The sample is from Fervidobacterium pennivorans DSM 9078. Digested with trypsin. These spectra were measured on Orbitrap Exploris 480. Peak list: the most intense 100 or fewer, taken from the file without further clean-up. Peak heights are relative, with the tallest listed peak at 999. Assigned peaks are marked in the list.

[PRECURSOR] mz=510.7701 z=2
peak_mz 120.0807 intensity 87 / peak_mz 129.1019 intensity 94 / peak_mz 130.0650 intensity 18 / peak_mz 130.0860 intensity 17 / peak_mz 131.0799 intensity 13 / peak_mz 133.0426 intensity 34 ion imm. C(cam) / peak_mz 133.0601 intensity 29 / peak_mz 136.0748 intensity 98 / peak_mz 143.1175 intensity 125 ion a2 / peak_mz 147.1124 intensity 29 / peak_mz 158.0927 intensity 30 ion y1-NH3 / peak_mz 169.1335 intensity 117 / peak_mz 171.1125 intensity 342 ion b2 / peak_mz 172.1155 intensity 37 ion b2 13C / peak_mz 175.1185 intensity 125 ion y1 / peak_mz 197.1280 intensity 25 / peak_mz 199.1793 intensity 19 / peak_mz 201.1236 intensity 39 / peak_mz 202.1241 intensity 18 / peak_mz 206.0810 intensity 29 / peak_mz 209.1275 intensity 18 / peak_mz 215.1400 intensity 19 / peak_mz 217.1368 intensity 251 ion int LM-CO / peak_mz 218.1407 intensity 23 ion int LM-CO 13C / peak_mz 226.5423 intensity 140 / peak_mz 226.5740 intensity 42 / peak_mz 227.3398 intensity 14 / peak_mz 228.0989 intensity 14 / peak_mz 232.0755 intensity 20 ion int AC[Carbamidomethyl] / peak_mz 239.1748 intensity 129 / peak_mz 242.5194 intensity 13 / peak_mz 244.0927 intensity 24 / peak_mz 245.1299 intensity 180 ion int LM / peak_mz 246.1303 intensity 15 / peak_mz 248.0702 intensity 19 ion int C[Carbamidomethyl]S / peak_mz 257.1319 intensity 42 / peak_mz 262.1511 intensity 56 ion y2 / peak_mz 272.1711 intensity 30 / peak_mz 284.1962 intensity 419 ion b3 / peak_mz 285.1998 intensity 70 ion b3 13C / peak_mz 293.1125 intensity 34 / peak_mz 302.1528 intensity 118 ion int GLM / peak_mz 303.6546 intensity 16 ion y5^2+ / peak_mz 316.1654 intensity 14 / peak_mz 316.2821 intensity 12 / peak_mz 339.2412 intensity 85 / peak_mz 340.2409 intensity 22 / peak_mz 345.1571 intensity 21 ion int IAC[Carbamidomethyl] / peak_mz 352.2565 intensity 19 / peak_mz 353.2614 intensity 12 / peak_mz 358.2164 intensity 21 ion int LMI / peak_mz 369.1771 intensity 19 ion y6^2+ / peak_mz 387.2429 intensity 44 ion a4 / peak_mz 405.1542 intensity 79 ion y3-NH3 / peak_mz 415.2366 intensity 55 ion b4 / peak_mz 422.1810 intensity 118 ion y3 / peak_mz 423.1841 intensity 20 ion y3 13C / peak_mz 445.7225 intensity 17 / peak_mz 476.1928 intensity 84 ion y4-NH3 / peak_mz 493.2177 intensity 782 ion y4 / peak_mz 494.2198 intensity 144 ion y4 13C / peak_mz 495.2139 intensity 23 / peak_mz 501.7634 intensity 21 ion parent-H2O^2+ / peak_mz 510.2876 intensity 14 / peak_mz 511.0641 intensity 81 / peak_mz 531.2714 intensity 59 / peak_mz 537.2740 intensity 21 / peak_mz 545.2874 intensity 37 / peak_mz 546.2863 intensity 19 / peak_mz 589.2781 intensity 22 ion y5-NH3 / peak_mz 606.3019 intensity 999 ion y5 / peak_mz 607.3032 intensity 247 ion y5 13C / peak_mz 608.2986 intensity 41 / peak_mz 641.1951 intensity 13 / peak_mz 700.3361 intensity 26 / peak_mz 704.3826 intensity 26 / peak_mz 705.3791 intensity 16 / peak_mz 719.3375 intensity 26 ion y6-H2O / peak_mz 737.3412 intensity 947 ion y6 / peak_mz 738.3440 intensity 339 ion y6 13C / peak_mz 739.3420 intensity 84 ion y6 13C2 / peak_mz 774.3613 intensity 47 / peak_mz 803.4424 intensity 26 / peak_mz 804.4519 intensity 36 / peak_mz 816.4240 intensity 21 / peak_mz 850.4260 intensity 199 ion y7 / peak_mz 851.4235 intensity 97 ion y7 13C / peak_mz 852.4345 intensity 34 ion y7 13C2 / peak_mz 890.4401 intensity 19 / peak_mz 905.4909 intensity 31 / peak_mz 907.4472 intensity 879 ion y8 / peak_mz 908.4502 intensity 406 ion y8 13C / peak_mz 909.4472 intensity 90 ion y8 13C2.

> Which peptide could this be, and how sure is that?
IGLMIAC[Carbamidomethyl]SR (confidence 99%)

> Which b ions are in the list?
b2, b3 and b4.

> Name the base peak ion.
The annotation at m/z 606.3019 is y5, which stands for the last 5 residues (IACSR), charge 1+.

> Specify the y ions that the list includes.
y1, y2, y3, y4, y5, y6, y7 and y8.